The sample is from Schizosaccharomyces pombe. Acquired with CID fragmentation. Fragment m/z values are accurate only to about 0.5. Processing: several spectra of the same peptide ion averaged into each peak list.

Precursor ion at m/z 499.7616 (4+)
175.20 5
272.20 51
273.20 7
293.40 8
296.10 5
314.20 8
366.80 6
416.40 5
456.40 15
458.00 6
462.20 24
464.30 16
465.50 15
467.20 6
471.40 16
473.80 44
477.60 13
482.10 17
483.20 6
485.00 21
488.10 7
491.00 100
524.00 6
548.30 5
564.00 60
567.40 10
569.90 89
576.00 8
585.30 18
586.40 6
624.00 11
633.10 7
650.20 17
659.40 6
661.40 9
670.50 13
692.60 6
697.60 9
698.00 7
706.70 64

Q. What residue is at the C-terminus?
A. Arginine, i.e. R.

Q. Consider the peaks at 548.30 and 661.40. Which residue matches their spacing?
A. Delta = 113.10; match: leucine or isoleucine (L/I) (residue mass 113.08).

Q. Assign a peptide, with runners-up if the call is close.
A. HPELALATVDHNIPTDPR, probability 99%

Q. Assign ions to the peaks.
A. 175.20 (y1), 272.20 (y2), 366.80 (b7 2+), 548.30 (b5), 567.40 (y5-H2O), 585.30 (y5), 586.40 (y5 13C), 624.00 (y11-H2O 2+), 650.20 (b12 2+), 659.40 (y12-H2O 2+), 661.40 (b6), 697.60 (b13-H2O 2+), 706.70 (b13 2+)

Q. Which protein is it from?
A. 3-isopropylmalate dehydratase (leu2, O14289), residues 59 to 76.

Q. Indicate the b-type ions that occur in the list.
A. b5, b6, b7, b12 and b13.

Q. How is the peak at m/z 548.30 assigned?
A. m/z 548.30 is identified as b5, representing the first 5 residues (HPELA), charge 1+.